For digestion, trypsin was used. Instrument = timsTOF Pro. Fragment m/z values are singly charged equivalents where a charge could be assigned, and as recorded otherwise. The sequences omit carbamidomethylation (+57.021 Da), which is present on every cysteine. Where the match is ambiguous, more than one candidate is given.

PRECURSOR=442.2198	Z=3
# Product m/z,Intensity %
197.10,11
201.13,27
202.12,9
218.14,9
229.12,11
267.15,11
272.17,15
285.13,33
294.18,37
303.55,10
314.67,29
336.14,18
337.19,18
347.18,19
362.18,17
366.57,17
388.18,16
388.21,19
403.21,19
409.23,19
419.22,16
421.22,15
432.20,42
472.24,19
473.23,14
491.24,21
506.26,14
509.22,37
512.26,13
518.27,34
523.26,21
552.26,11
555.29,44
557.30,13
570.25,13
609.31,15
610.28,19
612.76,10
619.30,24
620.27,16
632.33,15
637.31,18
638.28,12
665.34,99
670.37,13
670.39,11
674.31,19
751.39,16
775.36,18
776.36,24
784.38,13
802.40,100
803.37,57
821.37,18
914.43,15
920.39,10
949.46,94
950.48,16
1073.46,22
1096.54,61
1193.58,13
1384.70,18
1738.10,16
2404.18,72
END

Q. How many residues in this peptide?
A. A total of 10 residues.

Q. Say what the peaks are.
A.
y2: 294.18
y4: 518.27
y5: 665.34
y6: 802.40
y7: 949.46
y8: 1096.54
b2: 229.12
b4: 523.26
y6-H2O: 784.38
a2: 201.13
internal-HFSH: 509.22

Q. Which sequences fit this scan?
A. DIFFHFSHFK - near certain